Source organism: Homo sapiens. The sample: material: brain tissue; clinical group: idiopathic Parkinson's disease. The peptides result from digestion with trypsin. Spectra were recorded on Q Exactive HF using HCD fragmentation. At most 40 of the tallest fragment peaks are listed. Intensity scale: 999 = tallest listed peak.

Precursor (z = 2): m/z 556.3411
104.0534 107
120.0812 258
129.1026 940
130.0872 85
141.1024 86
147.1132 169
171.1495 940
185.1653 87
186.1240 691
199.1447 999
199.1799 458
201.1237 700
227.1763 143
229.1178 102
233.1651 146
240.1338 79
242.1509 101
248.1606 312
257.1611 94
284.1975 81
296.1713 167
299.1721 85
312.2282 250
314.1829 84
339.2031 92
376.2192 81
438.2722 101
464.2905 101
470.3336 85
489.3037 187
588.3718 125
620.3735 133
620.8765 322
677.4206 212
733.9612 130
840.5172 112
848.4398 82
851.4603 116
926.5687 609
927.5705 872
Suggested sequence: GKPAAVVLQTK, probability 0.90
Modifications: none
Monoisotopic mass: 1110.6761 Da
Share of listed intensity explained: 36%
Cleavages seen: 6 of 10
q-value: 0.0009
Source protein: Neutral alpha-glucosidase AB (GANAB, Q14697)
Location: 898-908
Precursor neutral mass: 1110.668 Da
Cleavage: one end was not made by the enzyme
Order not fixed by the main ion series: G1-K2, P3-V6
Ions assigned:
- y1-H2O, 129.1026
- y1-NH3, 130.0872
- y1, 147.1132
- b2, 186.1240
- int. PAA, 240.1338
- int. AAV, 242.1509
- y2, 248.1606
- int. VVL, 312.2282
- int. PAAV, 339.2031
- y3, 376.2192
- int. PAAVV, 438.2722
- y4, 489.3037
- y5, 588.3718
- y9, 926.5687